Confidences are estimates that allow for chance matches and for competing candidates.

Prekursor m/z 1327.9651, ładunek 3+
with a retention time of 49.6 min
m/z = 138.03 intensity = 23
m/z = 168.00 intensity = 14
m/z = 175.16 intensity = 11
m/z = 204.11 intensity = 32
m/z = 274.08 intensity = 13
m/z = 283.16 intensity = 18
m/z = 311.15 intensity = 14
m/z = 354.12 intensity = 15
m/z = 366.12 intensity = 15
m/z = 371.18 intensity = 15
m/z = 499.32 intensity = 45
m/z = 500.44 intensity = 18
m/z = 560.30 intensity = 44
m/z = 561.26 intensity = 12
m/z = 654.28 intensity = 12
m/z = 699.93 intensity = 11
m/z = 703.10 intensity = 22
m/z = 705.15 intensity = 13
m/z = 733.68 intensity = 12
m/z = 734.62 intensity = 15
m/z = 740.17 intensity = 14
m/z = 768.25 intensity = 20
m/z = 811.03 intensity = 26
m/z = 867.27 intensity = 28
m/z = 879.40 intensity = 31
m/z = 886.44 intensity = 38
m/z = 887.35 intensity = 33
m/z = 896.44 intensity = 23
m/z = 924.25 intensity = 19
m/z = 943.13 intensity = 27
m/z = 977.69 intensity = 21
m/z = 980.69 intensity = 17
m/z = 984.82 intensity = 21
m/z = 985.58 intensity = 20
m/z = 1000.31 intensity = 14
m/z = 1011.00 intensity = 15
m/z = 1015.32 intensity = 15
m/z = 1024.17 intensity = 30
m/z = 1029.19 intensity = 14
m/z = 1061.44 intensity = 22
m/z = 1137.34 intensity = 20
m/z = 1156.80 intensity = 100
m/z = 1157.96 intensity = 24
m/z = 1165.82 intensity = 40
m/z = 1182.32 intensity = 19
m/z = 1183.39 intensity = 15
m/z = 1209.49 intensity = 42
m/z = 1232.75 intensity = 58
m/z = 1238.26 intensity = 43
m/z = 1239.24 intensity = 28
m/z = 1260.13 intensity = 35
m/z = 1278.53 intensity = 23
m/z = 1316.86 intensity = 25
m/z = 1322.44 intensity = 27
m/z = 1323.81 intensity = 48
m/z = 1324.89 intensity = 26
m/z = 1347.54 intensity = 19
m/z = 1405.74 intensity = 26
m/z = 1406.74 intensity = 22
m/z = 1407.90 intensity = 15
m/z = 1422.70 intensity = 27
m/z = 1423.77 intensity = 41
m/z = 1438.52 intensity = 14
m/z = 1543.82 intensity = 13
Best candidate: FYSQQNQPNLDTQSGPESLLNSQSSESKPQTPSQTK picked at isotope +1 (0.75); alternatively FYSQQNQPNLDTQSGPESLLNSQSSESKPQ[Deamidated]TPSQTK (0.05)
The extra dalton could be deamidation or an isotope peak.
Identified fragments under the best match: 283.16 (a2) | 311.15 (b2) | 560.30 (y5) | 561.26 (y5 isotope) | 654.28 (b5) | 703.10 (y13++) | 768.25 (b6) | 879.40 (b7-NH3) | 886.44 (y8) | 896.44 (b7) | 924.25 (y17++) | 980.69 (y18++) | 1024.17 (y19++) | 1137.34 (y21++) | 1156.80 (y22-H2O++) | 1165.82 (y22++) | 1209.49 (y23++) | 1323.81 (y25++)

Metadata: Sample origin: Mus musculus. Proteins were digested with trypsin. Mass spectrometer Orbitrap Fusion, fragmentation HCD. Fragment tolerance: 0.5 m/z.